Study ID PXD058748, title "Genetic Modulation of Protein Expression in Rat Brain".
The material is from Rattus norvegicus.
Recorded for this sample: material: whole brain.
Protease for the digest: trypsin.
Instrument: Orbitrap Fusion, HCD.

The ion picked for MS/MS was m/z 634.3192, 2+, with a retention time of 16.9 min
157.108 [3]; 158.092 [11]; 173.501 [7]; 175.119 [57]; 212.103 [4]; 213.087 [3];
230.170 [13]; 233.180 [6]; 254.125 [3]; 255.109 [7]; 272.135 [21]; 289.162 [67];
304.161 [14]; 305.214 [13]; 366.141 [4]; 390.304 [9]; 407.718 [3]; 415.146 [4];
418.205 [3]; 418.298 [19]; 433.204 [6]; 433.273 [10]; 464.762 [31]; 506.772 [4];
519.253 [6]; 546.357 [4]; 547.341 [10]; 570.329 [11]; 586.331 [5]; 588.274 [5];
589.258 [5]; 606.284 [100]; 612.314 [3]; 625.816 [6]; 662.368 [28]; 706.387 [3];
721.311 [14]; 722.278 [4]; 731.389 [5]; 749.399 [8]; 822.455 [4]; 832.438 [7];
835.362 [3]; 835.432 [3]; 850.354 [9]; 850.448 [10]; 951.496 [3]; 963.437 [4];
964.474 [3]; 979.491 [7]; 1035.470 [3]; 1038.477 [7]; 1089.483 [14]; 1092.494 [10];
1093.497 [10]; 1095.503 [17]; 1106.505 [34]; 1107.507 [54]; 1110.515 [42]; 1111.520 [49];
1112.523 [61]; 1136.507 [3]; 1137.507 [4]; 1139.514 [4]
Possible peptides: {"(tmtpro)-QLC(cam)EEER": 0.90}
PTMs: a TMTpro tag on the N-terminus and carbamidomethylation on C3
Fragment matches:
157.108 y1-H2O
158.092 y1-NH3
175.119 y1
304.161 y2
305.214 cleaved tag
433.204 y3
433.273 b1
546.357 b2
706.387 b3
722.278 y5
835.362 y6
835.432 b4
964.474 b5